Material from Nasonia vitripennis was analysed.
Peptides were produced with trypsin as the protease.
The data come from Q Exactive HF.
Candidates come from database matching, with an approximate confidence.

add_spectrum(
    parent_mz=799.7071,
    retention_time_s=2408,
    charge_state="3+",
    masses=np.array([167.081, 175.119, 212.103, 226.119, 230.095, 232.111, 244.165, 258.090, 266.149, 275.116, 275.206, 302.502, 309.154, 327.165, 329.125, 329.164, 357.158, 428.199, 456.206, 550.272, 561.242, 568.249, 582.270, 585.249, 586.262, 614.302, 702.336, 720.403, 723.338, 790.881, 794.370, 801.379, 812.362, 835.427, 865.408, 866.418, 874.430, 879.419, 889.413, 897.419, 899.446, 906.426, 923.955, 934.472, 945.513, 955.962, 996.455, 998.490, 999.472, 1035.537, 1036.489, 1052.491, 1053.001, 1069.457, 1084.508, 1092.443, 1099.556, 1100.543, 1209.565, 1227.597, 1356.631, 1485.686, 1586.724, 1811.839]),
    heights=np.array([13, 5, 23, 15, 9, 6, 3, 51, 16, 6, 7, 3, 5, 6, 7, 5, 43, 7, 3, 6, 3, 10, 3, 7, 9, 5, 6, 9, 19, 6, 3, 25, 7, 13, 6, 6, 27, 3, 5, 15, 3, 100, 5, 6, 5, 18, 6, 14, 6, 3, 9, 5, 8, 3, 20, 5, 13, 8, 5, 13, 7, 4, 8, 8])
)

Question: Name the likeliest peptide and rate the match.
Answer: GTAPC(+57.02)VPQTEEGATYDAM(+15.99)LNKK
Posterior probability: 0.99

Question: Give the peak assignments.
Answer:
b3-H2O 212.103
internal PQ 226.119
internal PC(+57.02)-CO 230.095
internal PC(+57.02) 258.090
y2 275.206
b4-H2O 309.154
b4 327.165
internal APC(+57.02) 329.125
internal PC(+57.02)V 357.158
internal PQTE 456.206
y9++ 550.272
b6-H2O 568.249
internal PC(+57.02)VPQ 582.270
internal PQTEE 585.249
b6 586.262
y11++ 614.302
y6 720.403
y19+++ 723.338
y7 835.427
y16-H2O++ 897.419
y16++ 906.426
y17-CH4SO++ 923.955
y17++ 955.962
y8 998.490
y9-CH4SO 1035.537
y19++ 1084.508
y11 1227.597
y12 1356.631
y13 1485.686
y14 1586.724
y16 1811.839